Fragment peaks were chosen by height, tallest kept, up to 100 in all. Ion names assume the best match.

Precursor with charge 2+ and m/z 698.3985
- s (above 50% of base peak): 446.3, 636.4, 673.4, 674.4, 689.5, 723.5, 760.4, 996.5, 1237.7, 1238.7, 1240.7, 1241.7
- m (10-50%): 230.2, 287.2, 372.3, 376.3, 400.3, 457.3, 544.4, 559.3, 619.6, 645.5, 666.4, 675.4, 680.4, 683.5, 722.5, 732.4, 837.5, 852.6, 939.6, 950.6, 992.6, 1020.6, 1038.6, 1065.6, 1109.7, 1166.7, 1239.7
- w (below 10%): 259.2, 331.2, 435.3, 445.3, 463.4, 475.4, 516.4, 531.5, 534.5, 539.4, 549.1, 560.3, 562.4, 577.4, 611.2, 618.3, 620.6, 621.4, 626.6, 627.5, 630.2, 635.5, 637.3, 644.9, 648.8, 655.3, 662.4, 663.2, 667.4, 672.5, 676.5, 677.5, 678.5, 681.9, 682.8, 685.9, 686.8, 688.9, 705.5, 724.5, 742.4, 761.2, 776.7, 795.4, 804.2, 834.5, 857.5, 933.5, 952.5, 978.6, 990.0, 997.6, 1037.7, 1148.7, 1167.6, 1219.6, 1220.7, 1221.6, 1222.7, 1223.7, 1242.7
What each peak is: 331.2 -> b1, 376.3 -> y1, 445.3 -> y2-18, 446.3 -> b2, 463.4 -> y2, 531.5 -> a3, 559.3 -> b3, 560.3 -> b3 isotope, 577.4 -> y3, 674.4 -> y4, 675.4 -> y4 isotope, 689.5 -> precursor-18^2+, 722.5 -> b4, 837.5 -> y5, 950.6 -> y6, 992.6 -> a7, 1020.6 -> b7, 1065.6 -> y7
Call: (tmt)-TDLYPNSK(tmt) (prob. 99%)
Elemental formula: C57[13C]8H104N12[15N]2O19
Calculated monoisotopic mass: 1394.7811 Da
Intensity explained: 25%
Bond coverage: 7 of 7
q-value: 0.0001
Residues the ladder does not order: none

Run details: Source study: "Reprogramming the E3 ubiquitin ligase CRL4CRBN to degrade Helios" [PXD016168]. The sample was prepared from Homo sapiens. Sample details: run type: fraction series; strain: Jurkat; material: cells; health: T-cell acute lymphoblastic leukemia cell line; time: 4 hours; tmt channels: vehicle (DMSO) x3, ALV1 1 µM, ALV2 1 µM; fraction: 10. The protease used was trypsin. Acquisition details: instrument Orbitrap Fusion Lumos, fragmentation CID. Fragments were measured at unit resolution, so match them within 0.5 m/z.